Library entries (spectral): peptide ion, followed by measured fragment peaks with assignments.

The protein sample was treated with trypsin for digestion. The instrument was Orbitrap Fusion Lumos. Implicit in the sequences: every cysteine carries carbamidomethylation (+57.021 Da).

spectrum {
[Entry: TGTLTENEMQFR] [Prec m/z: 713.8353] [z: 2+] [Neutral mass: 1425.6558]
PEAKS
110.071|1
129.102|1
131.081|4 "a2"
141.065|1 "b2-H2O"
146.876|1
153.526|1
158.092|3 "y1-NH3"
159.076|13 "b2"
169.133|3
175.118|10 "y1"
178.577|1
187.144|11 "int. TL-CO"
197.128|4 "int. TL-H2O"
199.106|1
203.103|2 "int. TE-CO"
214.119|8
215.102|3
215.139|7 "int. TL"
216.097|5 "int. EN-CO"
223.156|1
231.097|2 "int. TE"
232.129|4 "a3"
242.113|24 "b3-H2O"
244.092|2 "int. EN"
254.149|2
260.098|2
260.124|28 "b3"
305.160|2 "y2-NH3"
308.123|1
310.103|2
311.175|2
313.107|2
322.189|8 "y2"
327.203|10
337.186|2
355.121|2
355.196|8 "b4-H2O"
373.212|2 "b4"
387.131|2
415.210|1
433.219|3 "y3-NH3"
438.235|4
450.246|7 "y3"
454.187|2
456.243|3 "b5-H2O"
567.281|2
581.286|22 "y4"
616.796|2
625.798|3 "y10-H2O++"
626.285|2 "y10-NH3++"
705.330|2 "prec-NH3++"
710.329|17 "y5"
807.348|4 "y6-NH3"
824.369|47 "y6"
935.405|5 "y7-H2O"
936.390|7 "y7-NH3"
953.411|49 "y7"
1010.431|3
1036.453|3 "y8-H2O"
1037.438|7 "y8-NH3"
1054.459|100 "y8"
1149.520|3 "y9-H2O"
1167.549|15 "y9"
1168.534|8
1268.579|2 "y10"
}
Conf.: 99%